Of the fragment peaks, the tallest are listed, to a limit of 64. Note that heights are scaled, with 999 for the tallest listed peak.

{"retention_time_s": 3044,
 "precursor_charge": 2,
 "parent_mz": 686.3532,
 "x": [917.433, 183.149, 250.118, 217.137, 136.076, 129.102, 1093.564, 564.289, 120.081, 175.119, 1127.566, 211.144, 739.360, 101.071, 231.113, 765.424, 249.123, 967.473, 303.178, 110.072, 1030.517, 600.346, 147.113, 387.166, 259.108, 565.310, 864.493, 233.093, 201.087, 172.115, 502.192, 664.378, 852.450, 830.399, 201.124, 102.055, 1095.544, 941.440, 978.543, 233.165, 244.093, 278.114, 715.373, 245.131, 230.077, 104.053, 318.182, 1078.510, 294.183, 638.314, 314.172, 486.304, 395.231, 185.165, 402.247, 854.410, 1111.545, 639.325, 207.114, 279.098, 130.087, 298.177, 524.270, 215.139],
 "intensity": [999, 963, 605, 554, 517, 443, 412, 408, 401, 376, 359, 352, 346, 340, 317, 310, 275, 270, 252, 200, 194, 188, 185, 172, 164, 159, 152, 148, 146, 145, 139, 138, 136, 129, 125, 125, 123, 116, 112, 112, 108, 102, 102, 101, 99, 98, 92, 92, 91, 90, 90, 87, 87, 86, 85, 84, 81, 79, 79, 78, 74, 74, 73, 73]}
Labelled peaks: {"104.053": "imm(M)", "175.119": "y1+", "217.137": "a2+", "245.131": "b2+", "298.177": "int. PIS", "486.304": "y4+", "564.289": "y10++", "600.346": "y5+", "715.373": "y6+", "830.399": "y7+", "917.433": "y8+", "1030.517": "y9+", "1127.566": "y10+"}
Candidates:
1. MIPISDDNPTLR | very strong
Molecular formula: C58H98N16O20S; Calculated monoisotopic mass: 1370.6864 Da; Explained intensity: 27%; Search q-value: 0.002; Neutral mass: 1370.692 Da

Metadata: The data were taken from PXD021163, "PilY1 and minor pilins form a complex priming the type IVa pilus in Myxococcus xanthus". Derived from Myxococcus xanthus DK 1622. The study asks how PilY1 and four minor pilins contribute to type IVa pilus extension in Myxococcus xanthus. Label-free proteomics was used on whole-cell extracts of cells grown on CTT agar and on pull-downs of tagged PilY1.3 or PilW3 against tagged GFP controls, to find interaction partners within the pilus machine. Sample details: strain: DK1622 derivative. enzyme=trypsin. Instrument = Q Exactive.